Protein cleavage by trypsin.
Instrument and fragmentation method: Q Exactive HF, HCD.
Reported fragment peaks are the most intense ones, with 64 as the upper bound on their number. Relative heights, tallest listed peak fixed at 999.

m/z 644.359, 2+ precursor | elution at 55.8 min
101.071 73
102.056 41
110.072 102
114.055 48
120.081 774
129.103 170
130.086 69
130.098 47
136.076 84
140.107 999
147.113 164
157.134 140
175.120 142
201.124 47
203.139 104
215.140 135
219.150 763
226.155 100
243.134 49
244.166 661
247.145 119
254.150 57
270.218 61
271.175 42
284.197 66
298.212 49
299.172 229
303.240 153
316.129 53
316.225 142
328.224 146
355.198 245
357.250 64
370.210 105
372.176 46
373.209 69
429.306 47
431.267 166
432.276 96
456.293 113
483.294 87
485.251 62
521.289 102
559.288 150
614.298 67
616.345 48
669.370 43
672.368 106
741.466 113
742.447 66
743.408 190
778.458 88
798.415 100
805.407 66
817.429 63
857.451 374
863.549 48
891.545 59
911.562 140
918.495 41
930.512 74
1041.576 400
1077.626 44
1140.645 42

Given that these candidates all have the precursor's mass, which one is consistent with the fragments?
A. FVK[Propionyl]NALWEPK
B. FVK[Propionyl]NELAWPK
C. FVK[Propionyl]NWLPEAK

It's A: FVK[Propionyl]NALWEPK. b and y ions matched in the spectrum: 13 for A, 9 for B and 8 for C.

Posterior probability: 0.90
Fragment matches: 102.056 imm(E) | 120.081 imm(F) | 129.103 y1-18 | 130.086 y1-17 | 147.113 y1 | 219.150 a2 | 226.155 y2-18 | 244.166 y2 | 247.145 b2 | 271.175 int K[Propionyl]N-28 | 284.197 int VK[Propionyl] | 299.172 int K[Propionyl]N | 316.129 int WE | 355.198 y3-18 | 370.210 int K[Propionyl]NA | 373.209 y3 | 431.267 b3 | 483.294 int K[Propionyl]NAL | 485.251 int NALW | 521.289 y8(2+) | 559.288 y4 | 616.345 b5 | 672.368 y5 | 743.408 y6 | 857.451 y7 | 1041.576 y8 | 1140.645 y9